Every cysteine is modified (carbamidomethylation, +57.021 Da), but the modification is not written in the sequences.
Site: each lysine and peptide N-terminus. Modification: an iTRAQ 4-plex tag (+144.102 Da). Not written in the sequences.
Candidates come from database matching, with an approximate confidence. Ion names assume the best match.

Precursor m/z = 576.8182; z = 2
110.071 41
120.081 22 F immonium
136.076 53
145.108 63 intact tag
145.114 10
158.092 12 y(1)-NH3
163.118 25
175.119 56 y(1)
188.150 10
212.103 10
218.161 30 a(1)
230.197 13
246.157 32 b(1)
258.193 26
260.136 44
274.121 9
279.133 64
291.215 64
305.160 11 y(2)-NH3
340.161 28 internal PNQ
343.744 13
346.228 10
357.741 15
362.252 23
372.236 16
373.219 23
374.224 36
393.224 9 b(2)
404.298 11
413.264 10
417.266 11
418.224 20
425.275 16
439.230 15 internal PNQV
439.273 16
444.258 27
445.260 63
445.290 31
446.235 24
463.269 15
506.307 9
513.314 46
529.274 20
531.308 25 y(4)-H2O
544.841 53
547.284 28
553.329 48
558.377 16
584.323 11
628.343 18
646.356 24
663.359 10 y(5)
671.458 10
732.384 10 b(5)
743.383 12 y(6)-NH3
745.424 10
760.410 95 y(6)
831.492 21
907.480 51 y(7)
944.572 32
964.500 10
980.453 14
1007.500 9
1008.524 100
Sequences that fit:
#1 TFPNQVFR (confidence 0.99)
PTMs: only the fixed ones; Error: +0.8 ppm; Matched intensity: 28%; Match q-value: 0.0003; Organism: Mus musculus; Precursor neutral mass: 1151.622 Da; Order not fixed by the main ion series: N4-Q5, V6-F7

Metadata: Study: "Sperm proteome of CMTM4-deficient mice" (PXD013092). Taxonomy: Mus musculus. Conditions of this sample: material: sperm; itraq mix: Cmtm4 knockout and wild type. Digested with trypsin. Source instrument: Q Exactive.